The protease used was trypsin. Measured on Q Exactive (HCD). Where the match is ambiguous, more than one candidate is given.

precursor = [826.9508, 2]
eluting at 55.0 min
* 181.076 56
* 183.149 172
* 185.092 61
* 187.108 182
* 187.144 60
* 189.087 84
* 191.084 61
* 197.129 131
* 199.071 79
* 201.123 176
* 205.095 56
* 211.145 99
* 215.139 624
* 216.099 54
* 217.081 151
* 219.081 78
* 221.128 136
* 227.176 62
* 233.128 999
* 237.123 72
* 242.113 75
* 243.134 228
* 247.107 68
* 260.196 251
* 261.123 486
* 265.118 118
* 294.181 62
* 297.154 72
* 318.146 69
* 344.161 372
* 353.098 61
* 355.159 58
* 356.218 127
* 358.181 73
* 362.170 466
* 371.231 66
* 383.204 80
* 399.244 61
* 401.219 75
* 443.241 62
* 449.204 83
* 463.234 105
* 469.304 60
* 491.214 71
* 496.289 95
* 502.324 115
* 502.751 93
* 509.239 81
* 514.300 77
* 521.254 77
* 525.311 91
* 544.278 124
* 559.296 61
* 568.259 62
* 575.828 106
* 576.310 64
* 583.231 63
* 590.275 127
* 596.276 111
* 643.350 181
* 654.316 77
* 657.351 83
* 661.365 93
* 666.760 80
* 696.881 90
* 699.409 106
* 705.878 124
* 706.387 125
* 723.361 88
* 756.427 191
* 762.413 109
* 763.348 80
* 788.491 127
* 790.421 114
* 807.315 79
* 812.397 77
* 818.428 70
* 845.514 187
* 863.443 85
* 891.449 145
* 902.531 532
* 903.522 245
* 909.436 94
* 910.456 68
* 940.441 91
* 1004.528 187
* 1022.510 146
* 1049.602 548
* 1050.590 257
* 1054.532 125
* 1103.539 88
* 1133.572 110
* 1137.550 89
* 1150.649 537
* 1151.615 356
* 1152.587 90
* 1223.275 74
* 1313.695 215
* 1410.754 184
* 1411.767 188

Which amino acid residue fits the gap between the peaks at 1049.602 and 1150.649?
The spacing of 101.047 matches threonine (T), whose residue mass is 101.048.

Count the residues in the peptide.
Number of residues: 15.

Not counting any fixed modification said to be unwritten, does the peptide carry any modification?
No modification to report.

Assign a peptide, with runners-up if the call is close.
ELPYTFGGGTKLEIK 0.99

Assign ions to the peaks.
| m/z | ion |
|---|---|
| 215.139 | a_2 |
| 216.099 | int. GGT |
| 243.134 | b_2 |
| 260.196 | y_2 |
| 344.161 | int. PYT-H2O |
| 356.218 | int. LEI |
| 362.170 | int. PYT |
| 371.231 | y_3-H2O |
| 502.324 | y_4 |
| 509.239 | int. PYTF |
| 525.311 | y_10^2+ |
| 575.828 | y_11^2+ |
| 657.351 | y_12^2+ |
| 696.881 | y_13-H2O^2+ |
| 705.878 | y_13^2+ |
| 762.413 | y_14^2+ |
| 788.491 | y_7 |
| 818.428 | precursor-NH3^2+ |
| 845.514 | y_8 |
| 902.531 | y_9 |
| 1049.602 | y_10 |
| 1133.572 | b_11-H2O |
| 1150.649 | y_11 |
| 1313.695 | y_12 |
| 1410.754 | y_13 |
| 1411.767 | y_13 isotope |

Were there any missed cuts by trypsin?
missed=1; after K11.

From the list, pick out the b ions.
b2.

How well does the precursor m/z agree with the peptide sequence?
Calculated m/z 826.9483 implies an error of +3.0 ppm.